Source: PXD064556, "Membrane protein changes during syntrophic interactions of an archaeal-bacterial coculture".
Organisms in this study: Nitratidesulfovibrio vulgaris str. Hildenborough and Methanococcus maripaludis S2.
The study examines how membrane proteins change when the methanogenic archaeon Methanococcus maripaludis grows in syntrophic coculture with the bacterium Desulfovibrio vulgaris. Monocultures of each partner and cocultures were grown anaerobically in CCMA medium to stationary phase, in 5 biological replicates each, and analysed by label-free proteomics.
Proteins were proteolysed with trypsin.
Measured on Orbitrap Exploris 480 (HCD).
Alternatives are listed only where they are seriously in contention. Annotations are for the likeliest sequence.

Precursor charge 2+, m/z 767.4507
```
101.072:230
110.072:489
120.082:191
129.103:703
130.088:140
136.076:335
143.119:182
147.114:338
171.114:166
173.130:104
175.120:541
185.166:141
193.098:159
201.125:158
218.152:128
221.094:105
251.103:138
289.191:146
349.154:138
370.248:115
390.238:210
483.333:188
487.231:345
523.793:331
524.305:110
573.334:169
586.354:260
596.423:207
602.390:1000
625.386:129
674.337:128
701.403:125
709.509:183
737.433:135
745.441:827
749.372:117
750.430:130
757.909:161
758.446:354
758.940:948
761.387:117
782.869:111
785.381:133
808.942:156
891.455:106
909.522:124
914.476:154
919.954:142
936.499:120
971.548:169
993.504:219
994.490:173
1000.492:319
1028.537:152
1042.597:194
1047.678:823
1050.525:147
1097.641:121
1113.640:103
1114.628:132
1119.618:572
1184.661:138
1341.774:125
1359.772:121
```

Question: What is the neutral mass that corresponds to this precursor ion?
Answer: The expression (m/z − 1.00728) × 2 evaluates to 1532.887 Da.

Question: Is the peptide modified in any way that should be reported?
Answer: No reportable modification.

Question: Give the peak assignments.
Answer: 175.120 -> y1 | 625.386 -> y5 | 1047.678 -> y9 | 602.390 -> y10++ | 487.231 -> b4 | 909.522 -> b8 | 523.793 -> b9++ | 573.334 -> b10++ | 1359.772 -> b12 | 1341.774 -> b12-H2O | 758.446 -> parent-H2O++ | 758.940 -> parent-NH3++ | 110.072 -> H immonium

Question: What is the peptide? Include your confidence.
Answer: TNDRPVLLHVLTR
Confidence in the match: 99%

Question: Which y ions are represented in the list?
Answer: y1, y5, y9 and y10.

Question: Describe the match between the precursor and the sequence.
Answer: Using the theoretical m/z of 767.4466, one obtains an error of +5.3 ppm.